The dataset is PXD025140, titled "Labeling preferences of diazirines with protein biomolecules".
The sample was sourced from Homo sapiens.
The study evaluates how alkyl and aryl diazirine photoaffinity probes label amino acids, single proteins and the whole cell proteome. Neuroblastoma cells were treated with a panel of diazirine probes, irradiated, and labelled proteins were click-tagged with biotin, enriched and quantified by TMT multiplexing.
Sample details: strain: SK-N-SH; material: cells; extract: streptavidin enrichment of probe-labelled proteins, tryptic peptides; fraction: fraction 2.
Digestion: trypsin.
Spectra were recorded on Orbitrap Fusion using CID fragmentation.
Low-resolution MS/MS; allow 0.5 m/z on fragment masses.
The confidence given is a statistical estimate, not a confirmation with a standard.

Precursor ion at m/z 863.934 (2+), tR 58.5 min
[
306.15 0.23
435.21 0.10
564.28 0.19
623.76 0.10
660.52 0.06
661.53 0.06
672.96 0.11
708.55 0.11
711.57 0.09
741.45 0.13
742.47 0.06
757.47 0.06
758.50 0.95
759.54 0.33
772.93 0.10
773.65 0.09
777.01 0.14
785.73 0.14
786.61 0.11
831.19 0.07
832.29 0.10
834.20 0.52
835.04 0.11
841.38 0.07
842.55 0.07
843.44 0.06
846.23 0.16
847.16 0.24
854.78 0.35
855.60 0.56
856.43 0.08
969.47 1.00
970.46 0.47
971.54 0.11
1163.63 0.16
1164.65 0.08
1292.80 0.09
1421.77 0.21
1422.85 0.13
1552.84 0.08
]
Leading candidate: [TMT6plex]-SRLGDLYEEEMR, probability 99%
Modified residues: a TMT 6/10/11-plex tag on the N-terminus
Chemical formula: C70[13C]4H120N19[15N]O25S
Explained intensity: 61%
Bonds covered: 5 of 11
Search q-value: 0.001
Order not shown by the fragments: S1-D5, L6-E8
Marked peaks: 306.15 y(2); 435.21 y(3); 564.28 y(4); 711.57 b(10)^2; 741.45 b(5)-NH3; 742.47 b(5)-NH3 iso1; 758.50 b(5); 759.54 b(5) iso1; 777.01 b(11)^2; 854.78 p-H2O^2; 969.47 y(7); 970.46 y(7) iso1; 1163.63 b(8); 1164.65 b(8) iso1; 1292.80 b(9); 1421.77 b(10); 1422.85 b(10) iso1; 1552.84 b(11)